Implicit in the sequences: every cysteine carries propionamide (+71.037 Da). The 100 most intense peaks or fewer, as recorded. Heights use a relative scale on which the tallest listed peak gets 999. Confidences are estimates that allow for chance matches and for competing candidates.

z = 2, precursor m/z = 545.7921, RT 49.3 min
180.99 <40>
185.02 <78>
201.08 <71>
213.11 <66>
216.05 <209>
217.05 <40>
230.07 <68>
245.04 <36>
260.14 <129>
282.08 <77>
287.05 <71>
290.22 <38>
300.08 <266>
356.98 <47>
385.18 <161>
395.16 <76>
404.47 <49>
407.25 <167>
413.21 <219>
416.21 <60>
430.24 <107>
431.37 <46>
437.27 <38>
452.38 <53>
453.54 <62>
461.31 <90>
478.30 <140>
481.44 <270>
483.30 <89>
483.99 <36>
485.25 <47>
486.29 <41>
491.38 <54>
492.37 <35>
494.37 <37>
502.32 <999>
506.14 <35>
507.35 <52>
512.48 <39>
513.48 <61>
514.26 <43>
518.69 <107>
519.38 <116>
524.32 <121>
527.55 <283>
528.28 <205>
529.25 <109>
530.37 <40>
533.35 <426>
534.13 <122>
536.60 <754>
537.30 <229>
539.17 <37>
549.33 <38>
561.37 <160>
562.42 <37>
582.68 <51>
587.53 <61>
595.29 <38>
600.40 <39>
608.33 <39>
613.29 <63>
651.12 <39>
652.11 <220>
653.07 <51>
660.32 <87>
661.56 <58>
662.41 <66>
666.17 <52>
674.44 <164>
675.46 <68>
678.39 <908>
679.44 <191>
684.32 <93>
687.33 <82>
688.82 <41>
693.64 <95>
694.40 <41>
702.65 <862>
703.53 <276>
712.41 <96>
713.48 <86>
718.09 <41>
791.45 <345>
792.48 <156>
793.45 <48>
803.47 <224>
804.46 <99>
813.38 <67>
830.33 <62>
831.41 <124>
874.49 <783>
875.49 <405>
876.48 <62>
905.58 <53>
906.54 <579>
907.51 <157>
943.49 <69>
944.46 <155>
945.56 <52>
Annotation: 260.14 -> y(2); 407.25 -> y(3); 478.30 -> y(4); 549.33 -> y(5); 678.39 -> y(6); 791.45 -> y(7); 906.54 -> y(8); 502.32 -> y(9)^2; 185.02 -> b(2); 300.08 -> b(3); 413.21 -> b(4); 613.29 -> b(6); 684.32 -> b(7); 831.41 -> b(8); 944.46 -> b(9); 461.31 -> y(4)-17; 660.32 -> y(6)-18; 282.08 -> b(3)-18; 395.16 -> b(4)-18; 524.32 -> b(5)-18; 595.29 -> b(6)-18; 813.38 -> b(8)-18; 385.18 -> a(4); 536.60 -> p-18^2; 679.44 -> y(6)+i; 792.48 -> y(7)+i; 907.51 -> y(8)+i; 945.56 -> b(9)+i
Candidate: SPDLEAAFIK
Probability correct: 99%
Competing matches: none close
Modified residues: none; Molecular formula: C50H79N11O16; Monoisotopic mass: 1089.5706 Da; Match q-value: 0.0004; Order not fixed by the main ion series: none

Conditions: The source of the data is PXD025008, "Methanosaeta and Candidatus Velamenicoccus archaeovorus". Recorded for this sample: run type: fraction series; organism: Methanosaeta and Candidatus Velamenicoccus archaeovorus (enrichment culture); material: cells; medium: methanogenic medium with limonene as carbon source; extract: 10 000 S pellet (10kS cells); fraction: gel slice 02. Proteins were cut into peptides with trypsin. Fragmentation by CID; spectra measured on LTQ Orbitrap Velos. Fragment tolerance: 0.5 m/z.